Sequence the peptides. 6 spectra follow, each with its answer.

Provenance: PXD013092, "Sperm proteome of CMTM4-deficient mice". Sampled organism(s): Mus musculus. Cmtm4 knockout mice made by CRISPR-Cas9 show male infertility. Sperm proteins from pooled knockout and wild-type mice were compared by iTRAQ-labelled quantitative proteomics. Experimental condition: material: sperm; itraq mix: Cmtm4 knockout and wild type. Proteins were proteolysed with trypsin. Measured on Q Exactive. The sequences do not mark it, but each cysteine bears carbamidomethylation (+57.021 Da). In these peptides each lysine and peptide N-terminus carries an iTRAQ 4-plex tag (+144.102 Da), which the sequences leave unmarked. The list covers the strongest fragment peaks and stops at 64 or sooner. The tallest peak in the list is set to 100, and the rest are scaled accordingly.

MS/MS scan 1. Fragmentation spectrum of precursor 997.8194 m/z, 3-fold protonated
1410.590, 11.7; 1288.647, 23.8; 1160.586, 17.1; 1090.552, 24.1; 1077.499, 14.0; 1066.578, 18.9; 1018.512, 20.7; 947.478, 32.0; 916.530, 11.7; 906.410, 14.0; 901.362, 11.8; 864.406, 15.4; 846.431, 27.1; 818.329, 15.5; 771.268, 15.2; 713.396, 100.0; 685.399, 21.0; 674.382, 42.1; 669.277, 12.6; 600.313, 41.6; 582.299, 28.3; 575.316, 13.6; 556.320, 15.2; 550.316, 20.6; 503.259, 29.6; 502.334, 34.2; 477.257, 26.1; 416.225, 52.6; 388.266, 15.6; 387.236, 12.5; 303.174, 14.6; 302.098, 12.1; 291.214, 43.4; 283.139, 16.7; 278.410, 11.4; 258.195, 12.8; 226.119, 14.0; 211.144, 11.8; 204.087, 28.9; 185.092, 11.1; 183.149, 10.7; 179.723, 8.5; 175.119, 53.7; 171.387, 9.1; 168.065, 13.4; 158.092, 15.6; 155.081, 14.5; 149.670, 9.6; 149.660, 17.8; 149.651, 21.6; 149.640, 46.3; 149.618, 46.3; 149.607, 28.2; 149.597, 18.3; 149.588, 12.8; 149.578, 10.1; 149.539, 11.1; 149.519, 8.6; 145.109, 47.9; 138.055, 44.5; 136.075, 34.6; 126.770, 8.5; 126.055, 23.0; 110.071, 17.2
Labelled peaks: b_6 at 713.396; y_1 at 175.119; b_3 at 416.225; cleaved tag at 145.109; y_6 at 674.382; b_5 at 600.313; immonium Y at 136.075; y_4 at 502.334; y_9 at 947.478; b_4 at 503.259; b_5-H2O at 582.299; y_8 at 846.431; y_14 at 1288.647; a_6 at 685.399; y_10 at 1018.512; y_12 at 1160.586; int PGAG at 283.139; y_1-NH3 at 158.092; int PGA at 226.119; int ADD at 302.098
First choice: VGDSPIPGAGAYADDTAGAAAATGDGDTLLR as its M+1 isotope (confidence 90%)

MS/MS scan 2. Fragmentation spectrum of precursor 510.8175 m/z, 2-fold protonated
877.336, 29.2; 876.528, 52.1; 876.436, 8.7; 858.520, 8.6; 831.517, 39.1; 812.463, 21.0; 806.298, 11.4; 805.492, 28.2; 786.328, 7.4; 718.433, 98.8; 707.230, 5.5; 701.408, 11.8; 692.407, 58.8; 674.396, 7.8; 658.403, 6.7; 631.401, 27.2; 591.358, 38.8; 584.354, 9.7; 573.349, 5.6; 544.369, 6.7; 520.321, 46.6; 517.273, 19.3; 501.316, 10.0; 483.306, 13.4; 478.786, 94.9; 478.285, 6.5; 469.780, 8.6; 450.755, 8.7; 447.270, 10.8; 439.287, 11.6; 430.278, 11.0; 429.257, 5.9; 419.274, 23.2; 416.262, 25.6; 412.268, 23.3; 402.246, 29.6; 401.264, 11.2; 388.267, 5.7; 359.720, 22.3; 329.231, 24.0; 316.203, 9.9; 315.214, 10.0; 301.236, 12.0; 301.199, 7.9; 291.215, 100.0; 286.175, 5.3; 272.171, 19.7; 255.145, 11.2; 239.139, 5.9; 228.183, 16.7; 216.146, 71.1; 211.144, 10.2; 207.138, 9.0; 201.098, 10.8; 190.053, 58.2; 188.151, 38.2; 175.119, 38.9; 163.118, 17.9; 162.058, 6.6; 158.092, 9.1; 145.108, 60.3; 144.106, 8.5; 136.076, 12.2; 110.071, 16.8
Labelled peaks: y_1 at 291.215; b_1 at 216.146; cleaved tag at 145.108; y_5 at 692.407; y_3 at 520.321; y_4 at 591.358; a_1 at 188.151; y_2-NH3 at 402.246; y_6 at 805.492; b_2 at 329.231; b_3-H2O at 412.268; y_2 at 419.274; b_4-H2O at 483.306; a_2 at 301.236; y_2-H2O at 401.264; b_3 at 430.278; b_4 at 501.316; b_5-H2O at 584.354; y_5-H2O at 674.396; y_4-H2O at 573.349; int ITA at 286.175
First choice: AITATQK (confidence 99%)

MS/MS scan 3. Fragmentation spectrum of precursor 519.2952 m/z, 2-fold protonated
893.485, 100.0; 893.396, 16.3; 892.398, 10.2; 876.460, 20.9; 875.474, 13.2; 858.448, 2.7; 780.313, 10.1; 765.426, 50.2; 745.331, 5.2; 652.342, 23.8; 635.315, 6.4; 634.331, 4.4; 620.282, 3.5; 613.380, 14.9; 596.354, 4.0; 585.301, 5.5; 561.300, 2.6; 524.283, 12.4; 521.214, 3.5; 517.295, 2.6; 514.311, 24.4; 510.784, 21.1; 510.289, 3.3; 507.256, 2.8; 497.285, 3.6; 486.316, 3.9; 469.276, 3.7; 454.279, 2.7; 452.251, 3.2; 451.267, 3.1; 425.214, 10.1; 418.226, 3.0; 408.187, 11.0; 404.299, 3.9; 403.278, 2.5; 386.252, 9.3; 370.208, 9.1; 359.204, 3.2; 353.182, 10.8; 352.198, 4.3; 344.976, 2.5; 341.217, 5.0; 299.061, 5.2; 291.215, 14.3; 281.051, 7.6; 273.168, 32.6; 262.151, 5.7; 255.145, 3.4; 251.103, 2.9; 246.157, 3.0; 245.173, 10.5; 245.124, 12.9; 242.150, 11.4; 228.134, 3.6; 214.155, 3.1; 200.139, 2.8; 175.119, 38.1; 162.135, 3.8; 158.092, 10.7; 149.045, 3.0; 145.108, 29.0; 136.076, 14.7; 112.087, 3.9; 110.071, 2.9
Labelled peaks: y_6 at 765.426; y_1 at 175.119; b_1 at 273.168; cleaved tag at 145.108; b_3 at 514.311; y_5 at 652.342; p-NH3(2+) at 510.784; b_4 at 613.380; immonium Y at 136.076; y_2-NH3 at 245.124; y_4 at 524.283; int IQ at 242.150; y_3-NH3 at 408.187; y_1-NH3 at 158.092; a_1 at 245.173; y_3 at 425.214; b_2 at 386.252; y_5-NH3 at 635.315; y_2 at 262.151; int IQV at 341.217; y_5-H2O at 634.331; b_4-NH3 at 596.354; immonium R-NH3 at 112.087; a_3 at 486.316; b_3-NH3 at 497.285; int QV at 228.134; p-H2O(2+) at 510.289; int IQ-CO at 214.155; int YS at 251.103; int QV-CO at 200.139; y_4-NH3 at 507.256
First choice: QIQVYSR (confidence 99%)

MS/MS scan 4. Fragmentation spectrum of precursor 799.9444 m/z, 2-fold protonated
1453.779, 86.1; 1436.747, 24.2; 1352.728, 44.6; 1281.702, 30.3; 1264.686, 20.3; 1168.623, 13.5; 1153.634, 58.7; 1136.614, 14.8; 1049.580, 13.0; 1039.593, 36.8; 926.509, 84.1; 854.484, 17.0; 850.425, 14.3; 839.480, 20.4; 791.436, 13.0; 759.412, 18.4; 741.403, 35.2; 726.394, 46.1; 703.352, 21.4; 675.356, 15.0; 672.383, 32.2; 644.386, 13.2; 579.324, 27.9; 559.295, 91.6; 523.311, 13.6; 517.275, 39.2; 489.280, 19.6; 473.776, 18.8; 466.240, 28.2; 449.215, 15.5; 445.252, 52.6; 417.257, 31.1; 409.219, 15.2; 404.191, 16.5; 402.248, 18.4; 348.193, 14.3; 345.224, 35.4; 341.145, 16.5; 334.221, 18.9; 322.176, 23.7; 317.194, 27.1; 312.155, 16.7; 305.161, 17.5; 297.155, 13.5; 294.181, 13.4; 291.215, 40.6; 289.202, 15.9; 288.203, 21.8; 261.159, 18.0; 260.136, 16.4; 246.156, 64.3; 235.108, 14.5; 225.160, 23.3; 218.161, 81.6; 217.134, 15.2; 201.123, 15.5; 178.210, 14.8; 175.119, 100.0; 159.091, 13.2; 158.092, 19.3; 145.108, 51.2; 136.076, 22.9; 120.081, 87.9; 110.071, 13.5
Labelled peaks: y_1 at 175.119; b_4 at 559.295; immonium F at 120.081; y_8 at 926.509; a_1 at 218.161; b_1 at 246.156; y_10 at 1153.634; b_3 at 445.252; cleaved tag at 145.108; y_6 at 726.394; y_12 at 1352.728; y_9 at 1039.593; b_6-H2O at 741.403; b_5 at 672.383; a_3 at 417.257; y_11 at 1281.702; y_4 at 466.240; y_5 at 579.324; b_2 at 317.194; y_7 at 839.480; y_1-NH3 at 158.092; b_6 at 759.412; int IF at 261.159; y_2-NH3 at 305.161; b_7-H2O at 854.484; a_2 at 289.202; int LS at 201.123; y_4-NH3 at 449.215; y_3 at 409.219; y_10-NH3 at 1136.614; int SF at 235.108; int SIF at 348.193; a_5 at 644.386
First choice: TAQNLSIFLGSFR as its M+1 isotope (confidence 99%)

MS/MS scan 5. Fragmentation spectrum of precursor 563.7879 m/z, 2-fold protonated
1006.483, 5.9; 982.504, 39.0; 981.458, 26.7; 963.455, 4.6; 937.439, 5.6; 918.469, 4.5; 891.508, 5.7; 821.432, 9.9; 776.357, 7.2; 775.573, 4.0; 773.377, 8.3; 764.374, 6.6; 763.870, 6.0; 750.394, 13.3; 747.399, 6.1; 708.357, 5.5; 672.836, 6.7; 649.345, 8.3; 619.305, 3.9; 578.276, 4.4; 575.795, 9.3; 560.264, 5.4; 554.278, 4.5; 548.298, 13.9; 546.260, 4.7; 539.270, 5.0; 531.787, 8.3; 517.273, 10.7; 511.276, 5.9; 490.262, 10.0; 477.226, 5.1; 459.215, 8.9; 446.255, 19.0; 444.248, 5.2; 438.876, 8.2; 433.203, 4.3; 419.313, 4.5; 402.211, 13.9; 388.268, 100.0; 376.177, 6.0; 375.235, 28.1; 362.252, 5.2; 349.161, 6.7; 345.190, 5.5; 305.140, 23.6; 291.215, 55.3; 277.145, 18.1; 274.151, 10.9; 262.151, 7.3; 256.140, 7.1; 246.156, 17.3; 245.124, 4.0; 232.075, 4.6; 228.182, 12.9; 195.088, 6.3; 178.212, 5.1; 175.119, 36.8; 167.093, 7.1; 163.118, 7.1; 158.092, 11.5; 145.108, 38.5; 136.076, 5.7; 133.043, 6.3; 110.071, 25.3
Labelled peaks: y_2 at 388.268; y_1 at 291.215; cleaved tag at 145.108; b_1 at 305.140; a_1 at 277.145; y_6-H2O(2+) at 402.211; y_3 at 548.298; y_5 at 750.394; y_6 at 821.432; b_3-H2O at 459.215; y_4 at 649.345; immonium C(cam) at 133.043; b_2 at 376.177; b_4-H2O at 560.264; b_3 at 477.226; p-H2O(2+) at 554.278; b_4 at 578.276
First choice: CATTCPK as its M+1 isotope (confidence 99%)

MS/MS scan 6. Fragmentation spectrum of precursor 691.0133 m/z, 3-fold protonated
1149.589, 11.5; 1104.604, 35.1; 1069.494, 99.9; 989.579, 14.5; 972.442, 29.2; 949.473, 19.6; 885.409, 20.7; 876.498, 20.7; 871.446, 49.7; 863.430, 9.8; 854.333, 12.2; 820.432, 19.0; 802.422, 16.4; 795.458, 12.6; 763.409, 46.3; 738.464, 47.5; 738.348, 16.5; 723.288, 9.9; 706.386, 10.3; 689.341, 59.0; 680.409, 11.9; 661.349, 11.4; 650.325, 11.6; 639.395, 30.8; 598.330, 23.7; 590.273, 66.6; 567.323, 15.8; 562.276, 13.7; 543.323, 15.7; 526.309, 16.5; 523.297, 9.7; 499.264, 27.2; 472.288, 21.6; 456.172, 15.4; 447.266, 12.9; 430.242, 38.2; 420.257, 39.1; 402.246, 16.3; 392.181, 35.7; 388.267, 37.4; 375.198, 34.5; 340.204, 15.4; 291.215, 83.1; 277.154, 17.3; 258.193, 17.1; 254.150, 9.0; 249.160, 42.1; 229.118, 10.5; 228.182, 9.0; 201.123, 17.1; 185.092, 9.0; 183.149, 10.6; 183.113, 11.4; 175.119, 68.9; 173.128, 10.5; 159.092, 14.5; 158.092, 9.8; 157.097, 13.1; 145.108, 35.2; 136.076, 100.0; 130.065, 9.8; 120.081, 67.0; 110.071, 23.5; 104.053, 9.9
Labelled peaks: y_9 at 1069.494; y_1 at 175.119; immonium F at 120.081; b_4 at 590.273; b_5 at 689.341; b_7-H2O at 871.446; b_3 at 430.242; cleaved tag at 145.108; y_3 at 375.198; y_8 at 972.442; y_7 at 885.409; y_6 at 738.348; b_6 at 802.422; a_3 at 402.246; a_4 at 562.276; a_5 at 661.349; y_1-NH3 at 158.092
First choice: VADCVISIPSFFTDAER (confidence 99%)